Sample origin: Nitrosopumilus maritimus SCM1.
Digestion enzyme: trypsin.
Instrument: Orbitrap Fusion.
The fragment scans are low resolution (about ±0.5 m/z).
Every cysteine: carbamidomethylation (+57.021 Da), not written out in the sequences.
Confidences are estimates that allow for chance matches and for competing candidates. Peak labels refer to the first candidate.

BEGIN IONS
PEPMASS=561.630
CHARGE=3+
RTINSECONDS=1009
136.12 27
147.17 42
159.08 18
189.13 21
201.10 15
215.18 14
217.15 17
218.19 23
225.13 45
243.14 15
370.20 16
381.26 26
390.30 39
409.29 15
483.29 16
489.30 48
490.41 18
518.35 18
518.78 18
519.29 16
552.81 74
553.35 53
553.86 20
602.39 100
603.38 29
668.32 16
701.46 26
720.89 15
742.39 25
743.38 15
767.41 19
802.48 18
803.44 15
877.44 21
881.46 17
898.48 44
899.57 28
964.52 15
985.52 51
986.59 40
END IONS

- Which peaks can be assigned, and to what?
  147.17 → y1
189.13 → b2
390.30 → y3
489.30 → y4
490.41 → y4 isotope
602.39 → y5
603.38 → y5 isotope
668.32 → b6
701.46 → y6
767.41 → b7
802.48 → y7
881.46 → b8
964.52 → b9-H2O

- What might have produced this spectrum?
  STLDHNVNTVLVNEK - 99%

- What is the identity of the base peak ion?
  The annotation at m/z 602.39 is y5, which stands for the last 5 residues (LVNEK), charge 1+.

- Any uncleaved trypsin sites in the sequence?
  Count: 0.

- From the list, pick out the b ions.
  b2, b6, b7 and b8.